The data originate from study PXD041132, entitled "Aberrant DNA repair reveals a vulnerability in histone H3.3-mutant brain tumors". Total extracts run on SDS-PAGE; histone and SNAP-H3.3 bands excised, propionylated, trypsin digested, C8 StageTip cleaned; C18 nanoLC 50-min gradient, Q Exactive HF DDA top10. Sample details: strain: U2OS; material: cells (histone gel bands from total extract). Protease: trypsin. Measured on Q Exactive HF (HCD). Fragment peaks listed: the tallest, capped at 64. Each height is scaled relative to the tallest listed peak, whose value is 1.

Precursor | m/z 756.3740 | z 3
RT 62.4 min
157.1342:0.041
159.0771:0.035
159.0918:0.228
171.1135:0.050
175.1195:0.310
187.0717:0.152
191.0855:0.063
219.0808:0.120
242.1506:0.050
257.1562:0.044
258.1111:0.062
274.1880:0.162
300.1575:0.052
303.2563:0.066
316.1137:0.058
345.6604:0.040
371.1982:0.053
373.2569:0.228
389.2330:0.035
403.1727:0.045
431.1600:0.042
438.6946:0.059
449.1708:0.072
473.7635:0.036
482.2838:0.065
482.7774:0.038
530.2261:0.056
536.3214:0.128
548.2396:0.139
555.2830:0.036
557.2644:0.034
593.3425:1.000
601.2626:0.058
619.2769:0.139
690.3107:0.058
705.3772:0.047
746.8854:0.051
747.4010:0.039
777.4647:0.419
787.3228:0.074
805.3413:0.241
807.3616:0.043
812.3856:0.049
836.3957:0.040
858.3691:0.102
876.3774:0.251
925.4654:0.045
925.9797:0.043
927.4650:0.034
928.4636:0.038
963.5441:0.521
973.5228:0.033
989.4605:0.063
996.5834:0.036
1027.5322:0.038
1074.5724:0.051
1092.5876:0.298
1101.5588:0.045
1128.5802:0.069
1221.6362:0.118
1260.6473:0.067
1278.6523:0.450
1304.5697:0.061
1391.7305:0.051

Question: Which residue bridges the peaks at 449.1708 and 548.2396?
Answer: Delta = 99.0688; match: valine (V) (residue mass 99.0684).

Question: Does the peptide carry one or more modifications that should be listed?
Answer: Yes. To be listed: oxidation on M1 and propionylation on K15.

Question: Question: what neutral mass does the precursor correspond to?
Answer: 2266.100 Da. Working: subtract the proton mass 1.00728 from the m/z, then multiply by 3.

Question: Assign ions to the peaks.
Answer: 175.1195 is y1, 274.1880 is y2, 373.2569 is y3, 536.3214 is y4, 593.3425 is y5, 777.4647 is y6, 389.2330 is y6++, 963.5441 is y7, 1092.5876 is y8, 1221.6362 is y9, 1278.6523 is y10, 1391.7305 is y11, 219.0808 is b2, 449.1708 is b4, 548.2396 is b5, 619.2769 is b6, 690.3107 is b7, 805.3413 is b8, 876.3774 is b9, 989.4605 is b10, 1304.5697 is b13, 473.7635 is y7-NH3++, 1074.5724 is y8-H2O, 1260.6473 is y10-H2O, 431.1600 is b4-H2O, 530.2261 is b5-H2O, 555.2830 is b6-CH4SO, 601.2626 is b6-H2O, 812.3856 is b9-CH4SO, 858.3691 is b9-H2O, 925.4654 is b10-CH4SO, 191.0855 is a2, 159.0771 is int(AD-CO), 171.1135 is int(VA), 187.0717 is int(AD), 242.1506 is int(K[Propionyl]G), 258.1111 is int(AAD), 300.1575 is int(EVA), 316.1137 is int(GEE), 159.0918 is imm W

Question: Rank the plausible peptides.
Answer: M[Oxidation]ATEVAADALGEEWK[Propionyl]GYVVR
Match confidence: very likely

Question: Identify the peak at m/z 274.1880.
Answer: m/z 274.1880 represents y2, namely the last 2 residues (VR), charge 1+.

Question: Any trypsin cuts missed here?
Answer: Missed sites: 0.

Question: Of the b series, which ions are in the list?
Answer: b2, b4, b5, b6, b7, b8, b9, b10 and b13.

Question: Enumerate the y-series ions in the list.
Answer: y1, y2, y3, y4, y5, y6, y7, y8, y9, y10 and y11.